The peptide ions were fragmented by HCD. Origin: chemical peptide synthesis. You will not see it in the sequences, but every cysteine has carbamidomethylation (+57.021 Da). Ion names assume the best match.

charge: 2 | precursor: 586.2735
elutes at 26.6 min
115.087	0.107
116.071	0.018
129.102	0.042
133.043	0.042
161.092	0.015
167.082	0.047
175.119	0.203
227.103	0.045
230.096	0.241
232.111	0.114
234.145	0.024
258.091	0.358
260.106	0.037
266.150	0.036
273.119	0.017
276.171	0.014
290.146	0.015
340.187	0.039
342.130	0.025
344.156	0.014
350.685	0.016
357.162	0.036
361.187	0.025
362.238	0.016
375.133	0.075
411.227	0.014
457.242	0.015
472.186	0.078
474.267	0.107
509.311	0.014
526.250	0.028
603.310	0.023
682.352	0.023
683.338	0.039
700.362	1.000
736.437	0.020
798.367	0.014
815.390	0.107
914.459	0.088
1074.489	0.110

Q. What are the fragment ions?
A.
* 175.119 = y1+ +R
* 290.146 = y2+ +D
* 361.187 = y3+ +A
* 474.267 = y4+ +L
* 603.310 = y5+ +E
* 700.362 = y6+ +P
* 350.685 = y6++
* 815.390 = y7+ +D
* 914.459 = y8+ +V
* 1074.489 = y9+ +C
* 258.091 = b2+ +PC
* 357.162 = b3+ +V
* 472.186 = b4+ +D
* 273.119 = y2-NH3+
* 344.156 = y3-NH3+
* 457.242 = y4-NH3+
* 682.352 = y6-H2O+
* 683.338 = y6-NH3+
* 798.367 = y7-NH3+
* 230.096 = a2+
* 227.103 = internal-PE
* 232.111 = internal-CV-CO
* 260.106 = internal-CV
* 340.187 = internal-PEL
* 342.130 = internal-DPE
* 375.133 = internal-CVD
* 411.227 = internal-PELA
* 526.250 = internal-PELAD
* 133.043 = imm C(cam)

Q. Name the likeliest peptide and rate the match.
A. PCVDPELADR
Confidence: 99%

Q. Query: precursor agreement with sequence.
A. The theoretical m/z is 586.2742, which gives an error of -1.3 ppm.

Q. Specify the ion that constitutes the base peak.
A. m/z 700.362, ion y6+, the last 6 residues (PELADR), charge 1+.

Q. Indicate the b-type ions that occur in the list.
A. b2, b3 and b4.